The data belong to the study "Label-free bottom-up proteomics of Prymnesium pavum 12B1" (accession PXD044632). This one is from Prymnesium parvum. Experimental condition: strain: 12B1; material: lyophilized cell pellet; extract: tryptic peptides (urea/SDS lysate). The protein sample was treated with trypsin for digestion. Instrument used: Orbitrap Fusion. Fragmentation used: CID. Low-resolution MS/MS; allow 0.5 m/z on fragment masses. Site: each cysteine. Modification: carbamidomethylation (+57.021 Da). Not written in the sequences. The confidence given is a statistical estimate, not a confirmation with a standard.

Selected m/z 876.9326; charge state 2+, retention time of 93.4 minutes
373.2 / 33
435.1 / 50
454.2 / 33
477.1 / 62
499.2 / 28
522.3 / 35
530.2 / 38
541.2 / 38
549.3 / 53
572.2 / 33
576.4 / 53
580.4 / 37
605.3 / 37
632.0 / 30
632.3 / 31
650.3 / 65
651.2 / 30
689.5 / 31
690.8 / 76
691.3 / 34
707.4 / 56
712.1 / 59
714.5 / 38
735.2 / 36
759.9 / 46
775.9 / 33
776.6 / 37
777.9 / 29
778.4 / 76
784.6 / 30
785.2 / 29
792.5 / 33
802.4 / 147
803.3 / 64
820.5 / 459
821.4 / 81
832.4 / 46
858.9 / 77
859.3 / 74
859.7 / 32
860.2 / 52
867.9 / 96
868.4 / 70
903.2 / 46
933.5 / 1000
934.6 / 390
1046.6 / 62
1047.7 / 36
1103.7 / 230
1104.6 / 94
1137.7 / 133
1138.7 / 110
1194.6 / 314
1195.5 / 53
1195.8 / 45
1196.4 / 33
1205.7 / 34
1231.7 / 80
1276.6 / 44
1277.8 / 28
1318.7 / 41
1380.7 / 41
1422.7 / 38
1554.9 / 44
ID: AYAESQGLPMAMTAALK
Est. probability: 0.90
Molecular formula: C76H125N19O24S2
Mass error: -4.6 ppm
Cleavages seen: 7 of 16
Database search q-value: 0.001
From protein: Isochorismatase-like domain-containing protein (AB1Y20_019967, A0AB34JTU9)
Location: 7-23
Precursor neutral mass: 1751.851 Da
Marked peaks:
* 435.1 = b4
* 522.3 = b5
* 632.3 = b6-H2O
* 650.3 = b6
* 651.2 = b6 isotope
* 707.4 = b7
* 759.9 = y15++
* 802.4 = b8-H2O
* 820.5 = b8
* 821.4 = b8 isotope
* 867.9 = prec-H2O++
* 933.5 = y9
* 934.6 = y9 isotope
* 1046.6 = y10
* 1047.7 = y10 isotope
* 1103.7 = y11
* 1104.6 = y11 isotope
* 1231.7 = y12
* 1318.7 = y13
* 1422.7 = b14